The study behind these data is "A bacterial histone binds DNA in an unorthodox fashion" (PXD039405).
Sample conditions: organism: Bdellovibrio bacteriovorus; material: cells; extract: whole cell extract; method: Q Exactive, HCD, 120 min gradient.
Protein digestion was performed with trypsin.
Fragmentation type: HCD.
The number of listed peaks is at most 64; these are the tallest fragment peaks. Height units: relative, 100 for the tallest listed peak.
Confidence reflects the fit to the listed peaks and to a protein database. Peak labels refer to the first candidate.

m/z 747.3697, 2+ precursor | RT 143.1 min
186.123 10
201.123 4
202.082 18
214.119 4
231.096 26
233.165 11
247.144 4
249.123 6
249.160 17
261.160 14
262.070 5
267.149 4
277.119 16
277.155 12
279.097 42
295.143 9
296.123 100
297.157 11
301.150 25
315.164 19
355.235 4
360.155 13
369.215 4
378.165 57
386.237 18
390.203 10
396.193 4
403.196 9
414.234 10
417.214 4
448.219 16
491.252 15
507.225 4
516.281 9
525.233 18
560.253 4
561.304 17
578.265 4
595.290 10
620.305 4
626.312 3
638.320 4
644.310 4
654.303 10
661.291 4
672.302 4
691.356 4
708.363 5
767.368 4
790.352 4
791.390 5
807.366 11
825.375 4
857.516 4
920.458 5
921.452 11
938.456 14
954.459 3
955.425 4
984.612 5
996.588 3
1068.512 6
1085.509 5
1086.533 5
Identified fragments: 201.123 -> b2, 279.097 -> y2-NH3, 296.123 -> y2, 297.157 -> b3-H2O, 301.150 -> internal SNV, 315.164 -> b3, 360.155 -> internal FTE-H2O, 378.165 -> internal FTE, 386.237 -> a4, 390.203 -> internal EFI, 396.193 -> internal FFT, 414.234 -> b4, 448.219 -> internal SNVF, 525.233 -> internal FFTE, 561.304 -> b5, 708.363 -> b6, 920.458 -> b8-H2O, 938.456 -> b8, 1068.512 -> b9-NH3, 1085.509 -> b9
Best hit: ISNVFFTEFIYN
Match probability: 0.99
Mods: none; Monoisotopic mass: 1492.7238 Da; Mass error: +0.7 ppm; Matched intensity: 55%; Bonds covered: 8 of 11; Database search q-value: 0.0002